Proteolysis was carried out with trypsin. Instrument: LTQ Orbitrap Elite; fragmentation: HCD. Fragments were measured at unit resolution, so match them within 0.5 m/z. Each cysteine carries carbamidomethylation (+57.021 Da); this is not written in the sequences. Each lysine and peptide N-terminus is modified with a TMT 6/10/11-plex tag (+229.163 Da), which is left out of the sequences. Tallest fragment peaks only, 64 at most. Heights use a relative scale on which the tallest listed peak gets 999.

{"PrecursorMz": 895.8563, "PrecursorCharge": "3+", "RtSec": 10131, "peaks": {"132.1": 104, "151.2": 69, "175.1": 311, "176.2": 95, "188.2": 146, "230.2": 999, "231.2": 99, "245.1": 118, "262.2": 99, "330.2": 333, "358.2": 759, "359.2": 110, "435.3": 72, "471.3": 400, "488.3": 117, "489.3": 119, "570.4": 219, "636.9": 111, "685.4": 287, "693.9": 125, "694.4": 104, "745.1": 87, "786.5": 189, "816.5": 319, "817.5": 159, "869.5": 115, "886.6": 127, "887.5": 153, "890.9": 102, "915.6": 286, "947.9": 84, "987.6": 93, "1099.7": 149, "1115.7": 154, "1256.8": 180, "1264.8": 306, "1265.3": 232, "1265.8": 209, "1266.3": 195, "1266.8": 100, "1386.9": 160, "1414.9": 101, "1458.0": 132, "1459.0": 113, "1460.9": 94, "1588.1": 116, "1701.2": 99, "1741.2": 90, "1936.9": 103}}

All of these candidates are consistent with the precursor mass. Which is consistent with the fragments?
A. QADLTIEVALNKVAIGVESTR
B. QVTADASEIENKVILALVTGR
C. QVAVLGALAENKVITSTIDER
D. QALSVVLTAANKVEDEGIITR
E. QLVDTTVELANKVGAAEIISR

Answer: E (QLVDTTVELANKVGAAEIISR). Per candidate, the matched b and y ions number 3 for A, 3 for B, 3 for C, 3 for D and 19 for E.

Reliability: very strong, 99%
Peak assignments: 175.1 (y1), 188.2 (y3^2), 245.1 (y2-NH3), 262.2 (y2), 330.2 (a1), 358.2 (b1), 359.2 (b1 13C), 435.3 (b6-H2O^2), 471.3 (b2), 488.3 (y4), 570.4 (b3), 636.9 (y10^2), 685.4 (b4), 693.9 (y11^2), 786.5 (b5), 816.5 (y8), 817.5 (y8 13C), 869.5 (b6-H2O), 887.5 (b6), 915.6 (y9), 1115.7 (b8), 1386.9 (y11), 1458.0 (y12), 1459.0 (y12 13C)